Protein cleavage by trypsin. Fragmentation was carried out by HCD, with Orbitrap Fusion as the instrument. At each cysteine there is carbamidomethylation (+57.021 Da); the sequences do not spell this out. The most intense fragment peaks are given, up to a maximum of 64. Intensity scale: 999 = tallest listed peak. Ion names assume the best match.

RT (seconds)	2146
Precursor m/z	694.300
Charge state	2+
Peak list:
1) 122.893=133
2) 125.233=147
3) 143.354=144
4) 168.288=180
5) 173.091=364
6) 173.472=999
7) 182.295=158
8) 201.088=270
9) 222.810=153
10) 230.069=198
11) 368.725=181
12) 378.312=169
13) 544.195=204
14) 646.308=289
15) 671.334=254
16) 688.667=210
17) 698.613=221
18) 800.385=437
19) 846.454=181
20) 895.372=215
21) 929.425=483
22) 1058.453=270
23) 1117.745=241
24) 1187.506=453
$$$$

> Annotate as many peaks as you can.
929.425 [y7]; 1187.506 [y9]; 800.385 [y6]; 173.091 [a2]; 1058.453 [y8]; 201.088 [b2]; 671.334 [y5]

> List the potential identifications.
1. AEEEEEEFTFK [99%]

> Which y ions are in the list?
y5, y6, y7, y8 and y9.

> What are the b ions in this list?
b2.